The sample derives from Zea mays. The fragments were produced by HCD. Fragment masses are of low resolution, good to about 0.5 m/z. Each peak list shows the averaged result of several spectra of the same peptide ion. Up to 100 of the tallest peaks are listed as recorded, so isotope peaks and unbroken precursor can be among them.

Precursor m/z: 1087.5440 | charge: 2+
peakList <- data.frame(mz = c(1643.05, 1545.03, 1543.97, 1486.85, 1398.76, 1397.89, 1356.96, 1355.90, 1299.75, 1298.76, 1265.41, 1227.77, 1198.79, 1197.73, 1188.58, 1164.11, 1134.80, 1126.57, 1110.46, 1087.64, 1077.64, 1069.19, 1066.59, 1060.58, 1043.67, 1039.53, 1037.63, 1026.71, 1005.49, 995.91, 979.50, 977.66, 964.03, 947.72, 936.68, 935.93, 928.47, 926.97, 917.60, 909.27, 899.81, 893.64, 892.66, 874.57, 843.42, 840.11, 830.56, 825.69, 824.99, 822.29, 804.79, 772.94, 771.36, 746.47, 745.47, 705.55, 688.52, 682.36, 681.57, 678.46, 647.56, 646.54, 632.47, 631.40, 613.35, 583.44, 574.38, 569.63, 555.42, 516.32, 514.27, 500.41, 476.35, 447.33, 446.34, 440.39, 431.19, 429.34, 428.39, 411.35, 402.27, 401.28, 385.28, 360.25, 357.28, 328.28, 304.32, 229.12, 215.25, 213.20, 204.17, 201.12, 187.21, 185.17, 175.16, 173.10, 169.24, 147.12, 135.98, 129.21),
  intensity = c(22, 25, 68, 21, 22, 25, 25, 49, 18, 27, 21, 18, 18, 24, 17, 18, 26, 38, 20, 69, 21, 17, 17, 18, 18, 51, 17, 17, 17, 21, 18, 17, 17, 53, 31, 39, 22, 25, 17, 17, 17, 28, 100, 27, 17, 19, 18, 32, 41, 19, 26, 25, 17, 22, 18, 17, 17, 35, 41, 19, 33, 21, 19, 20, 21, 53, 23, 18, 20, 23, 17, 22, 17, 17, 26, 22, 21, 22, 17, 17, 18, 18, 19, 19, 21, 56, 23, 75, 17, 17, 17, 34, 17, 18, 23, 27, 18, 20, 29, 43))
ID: TAMPMVGMGTASFPLVHEAVK, 99%
Formula: C96H156N24O27S3; Calculated mass: 2173.0734 Da; Matched intensity: 37%; Bonds covered: 15 of 20; Order taken from the database: T1-A2, P14-V16, E18-V20
Interpreted peaks: y1-H2O+ (129.21) | y1+ (147.12) | b2+ (173.10) | b3+ (304.32) | b4+ (401.28) | y4-H2O+ (428.39) | y4-NH3+ (429.34) | y4+ (446.34) | b5-H2O+ (514.27) | y5+ (583.44) | b6-H2O+ (613.35) | b6+ (631.40) | y13++ (678.46) | b7+ (688.52) | y16++ (822.29) | y8-H2O+ (874.57) | y8+ (892.66) | y8+ 13C (893.64) | y18++ (935.93) | b10+ (977.66) | y9+ (1039.53) | y10+ (1126.57) | y11+ (1197.73) | y11+ 13C (1198.79) | y12+ (1298.76) | y12+ 13C (1299.75) | y13+ (1355.90) | y13+ 13C (1356.96) | y14+ (1486.85) | y15+ (1543.97) | y15+ 13C (1545.03) | y16+ (1643.05)